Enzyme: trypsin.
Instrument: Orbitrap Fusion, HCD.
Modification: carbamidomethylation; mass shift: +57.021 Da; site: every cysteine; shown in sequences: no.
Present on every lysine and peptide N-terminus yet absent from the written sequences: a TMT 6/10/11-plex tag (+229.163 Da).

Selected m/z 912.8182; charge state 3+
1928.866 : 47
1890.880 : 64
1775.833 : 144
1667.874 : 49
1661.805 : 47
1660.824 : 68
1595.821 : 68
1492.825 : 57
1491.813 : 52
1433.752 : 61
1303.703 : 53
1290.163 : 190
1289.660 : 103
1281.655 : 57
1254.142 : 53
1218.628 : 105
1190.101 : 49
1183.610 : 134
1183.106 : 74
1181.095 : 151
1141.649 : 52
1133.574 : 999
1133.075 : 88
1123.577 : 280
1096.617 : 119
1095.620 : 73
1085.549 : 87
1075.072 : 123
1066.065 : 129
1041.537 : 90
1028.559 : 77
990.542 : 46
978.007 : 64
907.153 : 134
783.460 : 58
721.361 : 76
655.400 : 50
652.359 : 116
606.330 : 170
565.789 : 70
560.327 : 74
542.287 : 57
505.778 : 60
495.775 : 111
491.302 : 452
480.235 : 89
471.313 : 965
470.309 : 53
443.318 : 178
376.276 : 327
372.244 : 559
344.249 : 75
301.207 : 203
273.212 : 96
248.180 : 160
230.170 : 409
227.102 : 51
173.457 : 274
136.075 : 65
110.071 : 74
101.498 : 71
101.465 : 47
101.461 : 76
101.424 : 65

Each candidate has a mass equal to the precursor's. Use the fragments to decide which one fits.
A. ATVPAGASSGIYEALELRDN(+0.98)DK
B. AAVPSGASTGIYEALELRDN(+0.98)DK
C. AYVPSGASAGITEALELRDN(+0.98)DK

Candidate B, AAVPSGASTGIYEALELRDN(+0.98)DK. Compare the matched b and y ions: 17 for A, 24 for B and 14 for C.

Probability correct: 99%
Peak identities: 376.276 is y_1, 491.302 is y_2, 606.330 is y_3, 721.361 is y_4, 990.542 is y_6, 495.775 is y_6^2, 1303.703 is y_9, 652.359 is y_9^2, 1595.821 is y_11, 1041.537 is y_17^2, 1133.574 is y_19^2, 1183.106 is y_20^2, 1218.628 is y_21^2, 301.207 is b_1, 372.244 is b_2, 471.313 is b_3, 655.400 is b_5, 783.460 is b_7, 1028.559 is b_10, 1141.649 is b_11, 1433.752 is b_13, 1066.065 is b_19^2, 1123.577 is b_20^2, 1181.095 is b_21^2, 273.212 is a_1, 344.249 is a_2, 443.318 is a_3, 907.153 is precursor-NH3^3, 136.075 is imm. Y, 230.170 is cleaved tag, 1183.610 is y_20^2 M+1